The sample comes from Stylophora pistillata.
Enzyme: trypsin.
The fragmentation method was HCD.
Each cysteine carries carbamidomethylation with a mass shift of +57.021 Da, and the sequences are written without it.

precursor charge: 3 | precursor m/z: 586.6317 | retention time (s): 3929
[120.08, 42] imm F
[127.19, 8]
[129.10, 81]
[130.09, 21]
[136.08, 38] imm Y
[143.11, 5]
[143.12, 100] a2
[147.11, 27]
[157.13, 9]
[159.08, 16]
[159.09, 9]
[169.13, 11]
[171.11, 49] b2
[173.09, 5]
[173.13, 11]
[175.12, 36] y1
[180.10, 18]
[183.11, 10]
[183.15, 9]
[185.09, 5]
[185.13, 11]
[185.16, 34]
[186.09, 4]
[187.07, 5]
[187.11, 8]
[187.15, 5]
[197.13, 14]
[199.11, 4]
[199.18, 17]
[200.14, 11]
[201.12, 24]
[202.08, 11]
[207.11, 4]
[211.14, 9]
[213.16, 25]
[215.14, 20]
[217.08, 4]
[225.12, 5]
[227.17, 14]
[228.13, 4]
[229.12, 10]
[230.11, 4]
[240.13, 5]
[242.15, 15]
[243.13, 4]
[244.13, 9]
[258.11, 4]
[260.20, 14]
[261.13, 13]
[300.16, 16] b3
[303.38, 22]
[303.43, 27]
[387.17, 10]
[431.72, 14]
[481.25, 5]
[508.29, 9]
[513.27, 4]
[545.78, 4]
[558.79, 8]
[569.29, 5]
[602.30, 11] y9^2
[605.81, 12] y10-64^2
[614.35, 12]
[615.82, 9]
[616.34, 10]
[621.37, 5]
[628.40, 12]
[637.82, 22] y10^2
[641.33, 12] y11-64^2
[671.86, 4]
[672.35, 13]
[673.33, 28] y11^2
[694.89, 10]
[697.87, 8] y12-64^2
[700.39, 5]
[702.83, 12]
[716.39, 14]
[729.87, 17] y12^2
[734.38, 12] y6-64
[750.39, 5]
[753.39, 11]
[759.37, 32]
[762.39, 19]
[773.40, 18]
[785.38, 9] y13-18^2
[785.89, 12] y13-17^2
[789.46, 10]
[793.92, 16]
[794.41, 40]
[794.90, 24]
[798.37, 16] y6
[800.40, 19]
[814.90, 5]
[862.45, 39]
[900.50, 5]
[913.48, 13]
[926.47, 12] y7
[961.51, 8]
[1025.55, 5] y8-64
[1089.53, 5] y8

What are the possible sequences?
AVELAANYKDM[Oxidation]TFIR (confidence 0.90)